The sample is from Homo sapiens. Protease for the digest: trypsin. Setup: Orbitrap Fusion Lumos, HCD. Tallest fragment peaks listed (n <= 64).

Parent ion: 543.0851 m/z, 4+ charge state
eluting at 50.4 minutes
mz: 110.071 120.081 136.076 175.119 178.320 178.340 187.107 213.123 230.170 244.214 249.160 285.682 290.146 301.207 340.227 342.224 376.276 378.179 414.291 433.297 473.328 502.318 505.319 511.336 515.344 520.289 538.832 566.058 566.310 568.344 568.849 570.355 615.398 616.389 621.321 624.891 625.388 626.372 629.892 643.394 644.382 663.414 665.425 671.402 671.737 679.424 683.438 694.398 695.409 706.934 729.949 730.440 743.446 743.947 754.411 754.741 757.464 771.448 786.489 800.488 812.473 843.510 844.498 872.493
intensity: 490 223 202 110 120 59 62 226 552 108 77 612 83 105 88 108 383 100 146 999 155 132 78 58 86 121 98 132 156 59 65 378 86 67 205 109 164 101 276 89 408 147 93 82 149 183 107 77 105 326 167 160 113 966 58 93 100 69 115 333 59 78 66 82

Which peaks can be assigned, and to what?
110.071 [H immonium], 230.170 [cleaved tag], 285.682 [y3++], 301.207 [b1], 342.224 [y4++], 376.276 [y1], 414.291 [b2], 433.297 [y2], 502.318 [int(SGK(tmt))], 515.344 [a3], 538.832 [p-NH3++++], 570.355 [y3], 615.398 [int(LSGK(tmt))], 616.389 [a4], 626.372 [b4-H2O], 629.892 [b8++], 643.394 [int(GK(tmt)VE)], 644.382 [b4], 663.414 [y8++], 665.425 [y4-H2O], 679.424 [b9++], 683.438 [y4], 706.934 [y9++], 743.947 [b10++], 757.464 [b5], 800.488 [b11++], 844.498 [b6]

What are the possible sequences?
(tmt)-AIETLSGK(tmt)VELHGK(tmt)
Confidence in the match: 0.99

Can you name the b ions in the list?
b1, b2, b4, b5, b6, b8, b9, b10 and b11.